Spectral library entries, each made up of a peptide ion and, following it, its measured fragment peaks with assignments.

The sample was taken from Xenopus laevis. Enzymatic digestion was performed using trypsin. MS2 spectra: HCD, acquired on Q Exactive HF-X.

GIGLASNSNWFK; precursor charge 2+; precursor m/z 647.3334
(120.081,100) immonium F
(143.118,92) a2
(159.092,61) immonium W
(171.113,56) b2
(953.446,56) y8
(228.134,51) b3
(129.102,50) y1-H2O
(879.437,47)
(110.071,43)
(272.176,41)
(136.076,41)
(102.055,39)
(130.065,35)
(301.631,35)
(882.407,34) y7
(147.113,33) y1
(779.368,32)
(175.119,26)
(243.135,26)
(878.437,25)
(1123.550,24) y10
(130.086,24) y1-NH3
(156.077,23)
(255.148,22)
(290.146,21)
(345.103,18)
(215.139,18)
(704.382,18)
(313.222,18)
(169.060,17)
(488.294,16)
(342.128,16)
(172.072,16)
(763.480,16)
(175.086,16)
(992.523,14)
(307.144,14)
(170.059,14)
(199.107,14)
(487.791,14)
(260.197,13)
(213.087,13)
(283.103,13)
(447.256,13)
(343.159,13)
(405.174,13)
(299.171,13)
(230.113,12)
(665.330,12)
(197.128,12)
(185.164,12)
(230.077,12)
(890.457,12)
(703.293,11)
(299.207,11)
(187.086,11)
(444.201,11)
(960.389,11)
(101.071,11)
(617.323,11)
(1107.455,11)
(518.257,11)
(212.103,10)
(288.170,10)
(962.508,10)
(390.688,10)
(133.043,10)
(562.326,10)
(458.188,10)
(716.316,10)
(301.115,10)
(1053.444,9)
(795.376,9) y6
(233.165,9)
(174.160,9)
(301.652,9)
(681.334,9) y5
(227.103,9)
(627.423,9)
(653.362,9)
(527.211,9)
(157.061,9)
(200.142,9)
(373.281,9)
(213.160,9)
(294.181,9) y2
(283.141,8)
(204.134,8)
(534.229,8)
(120.076,8)
(242.149,8) int GLA
(608.413,8)
(589.230,8)
(572.262,8)
(390.194,8)
(618.852,8)
(474.198,8)
(939.409,8)
(469.243,8)
(525.377,8)
Conf.: very strong

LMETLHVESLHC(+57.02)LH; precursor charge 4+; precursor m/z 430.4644
(110.072,100) immonium H
(208.953,74)
(156.077,61) y1
(360.028,57)
(169.133,56)
(136.076,48)
(104.053,37) immonium M
(210.950,34)
(129.102,32)
(120.081,24)
(359.028,23)
(217.137,20) a2
(361.025,20)
(233.096,20)
(213.833,19)
(320.919,18)
(147.113,17)
(251.150,17) y2-H2O
(566.271,17) y9++
(377.849,16) y9+++
(350.181,16)
(260.196,14)
(895.407,13) y7
(994.477,13) y8
(215.139,12)
(309.144,12)
(283.628,12) y4++
(261.091,12)
(188.074,12)
(486.237,12)
(359.187,11)
(174.160,11)
(209.140,10)
(102.055,10) immonium E
(421.202,10)
(187.144,10)
(362.181,10)
(359.217,9)
(608.305,9)
(344.975,9)
(197.128,9)
(130.086,9)
(590.293,8)
(497.740,8) y8++
(380.192,8)
(201.123,8)
(565.308,8)
(298.097,8)
(766.367,8) y6
(352.197,7) int TLH
(673.336,7) y11++
(717.365,7)
(342.018,7)
(364.180,7)
(520.311,7)
(167.055,7)
(366.176,7) int HVE
(237.134,7)
(124.112,7)
(269.161,7) y2
(411.183,7) y3-H2O
(301.650,7)
(143.118,6)
(318.922,6)
(443.109,6)
(175.119,6)
(166.061,6)
(334.189,6) int TLH-H2O
(745.364,6)
(301.629,6)
(242.150,6)
(480.220,6)
(778.372,6)
(839.406,6)
(373.184,5)
(728.850,5) y12-H2O++
(691.346,5)
(737.859,5) y12++
(380.703,5)
(386.201,5)
(503.234,5)
(463.232,5)
(481.240,5) int ETLH
(185.092,5)
(252.109,5)
(362.138,5) int MET
(1131.536,5) y9
(562.297,5)
(229.118,4)
(213.087,4)
(225.123,4)
(671.224,4)
(976.468,4) y8-H2O
(524.268,4) int LHC(+57.02)L
(149.045,4)
(415.036,4)
(627.255,4)
(580.307,4)
(491.153,4)
(611.294,4)
Conf.: very strong

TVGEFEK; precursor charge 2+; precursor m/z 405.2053
(173.128,100) a2
(609.287,54) y5
(409.219,25)
(120.081,22) immonium F
(129.102,21) y1-H2O
(201.123,20) b2
(311.887,19)
(147.113,19) y1
(595.318,18)
(276.155,15) y2
(301.632,13)
(423.223,13) y3
(214.679,12)
(136.076,12)
(175.119,11)
(396.703,11)
(101.071,11)
(258.145,11) b3
(130.086,11) y1-NH3
(170.092,10)
(352.175,9)
(214.667,9)
(387.211,8)
(329.852,8)
(508.289,8)
(334.140,8) int GEF
(369.200,7)
(114.092,7)
(309.848,6)
(128.107,6)
(277.118,6) int EF
(407.231,6)
(233.871,5)
(565.308,5)
(370.186,5)
(187.108,5)
(159.113,5)
(708.351,5) y6
(141.066,5)
(636.345,4)
(199.180,4)
(187.071,4) int GE
(156.163,4)
(503.859,4)
(249.124,4) int EF-CO
(133.333,4)
(235.966,4)
(193.420,4)
(154.527,4)
(290.233,4)
(711.553,4)
(110.071,4)
(484.018,4)
(147.138,4)
(285.935,3)
(251.071,3)
(157.097,3) int VG
(116.242,3)
(143.117,3)
(112.404,3)
(125.597,3)
Conf.: very strong